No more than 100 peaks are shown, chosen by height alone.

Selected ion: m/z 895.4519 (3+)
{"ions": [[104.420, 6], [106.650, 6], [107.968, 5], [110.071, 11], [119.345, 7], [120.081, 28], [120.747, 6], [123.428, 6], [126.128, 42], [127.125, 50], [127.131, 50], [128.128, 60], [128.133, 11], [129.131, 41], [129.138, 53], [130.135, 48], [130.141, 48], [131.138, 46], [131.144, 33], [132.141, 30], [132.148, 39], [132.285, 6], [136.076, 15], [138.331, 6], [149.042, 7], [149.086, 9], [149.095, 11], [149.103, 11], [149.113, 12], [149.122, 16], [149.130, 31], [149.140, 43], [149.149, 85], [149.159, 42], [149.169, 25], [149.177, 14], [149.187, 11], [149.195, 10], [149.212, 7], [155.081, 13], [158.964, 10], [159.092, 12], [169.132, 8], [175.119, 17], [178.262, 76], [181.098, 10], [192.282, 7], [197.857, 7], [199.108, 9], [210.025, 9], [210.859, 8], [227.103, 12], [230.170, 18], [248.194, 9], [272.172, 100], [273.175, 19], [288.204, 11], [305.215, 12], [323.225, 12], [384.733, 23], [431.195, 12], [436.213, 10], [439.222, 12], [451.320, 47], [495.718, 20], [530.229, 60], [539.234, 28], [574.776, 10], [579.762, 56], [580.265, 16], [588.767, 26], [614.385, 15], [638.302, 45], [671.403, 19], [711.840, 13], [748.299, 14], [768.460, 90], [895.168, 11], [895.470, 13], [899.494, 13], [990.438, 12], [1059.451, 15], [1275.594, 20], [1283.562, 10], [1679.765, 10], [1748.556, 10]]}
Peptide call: HTHEGDALESVVFIYSMPGYK(tmtpro)
Conf.: confident, 99%
Matched intensity: 59%
Order not shown by the fragments: H1-A7, I14-S16
What each peak is:
immonium H 110.071
immonium F 120.081
tag reporter 126.128
tag reporter 127.125
tag reporter 127.131
tag reporter 128.128
tag reporter 128.133
tag reporter 129.131
tag reporter 129.138
tag reporter 130.135
tag reporter 130.141
tag reporter 131.138
tag reporter 131.144
tag reporter 132.141
tag reporter 132.148
immonium Y 136.076
PG internal 155.081
tag ion 305.215
y4^2 384.733
b8^2 431.195
y1 451.320
b9^2 495.718
b10-H2O^2 530.229
b10^2 539.234
b11-H2O^2 579.762
b11-H2O^2 13C 580.265
b11^2 588.767
y2 614.385
b12^2 638.302
y3 671.403
b13^2 711.840
b7 748.299
y4 768.460
y5 899.494
b9 990.438
b10-H2O 1059.451
b12 1275.594

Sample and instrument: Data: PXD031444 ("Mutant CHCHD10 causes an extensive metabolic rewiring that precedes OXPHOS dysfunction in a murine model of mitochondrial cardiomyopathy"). The sample material stems from Mus musculus. Recorded for this sample: material: heart. Digestion protease: trypsin. Instrument: Orbitrap Fusion Lumos, HCD.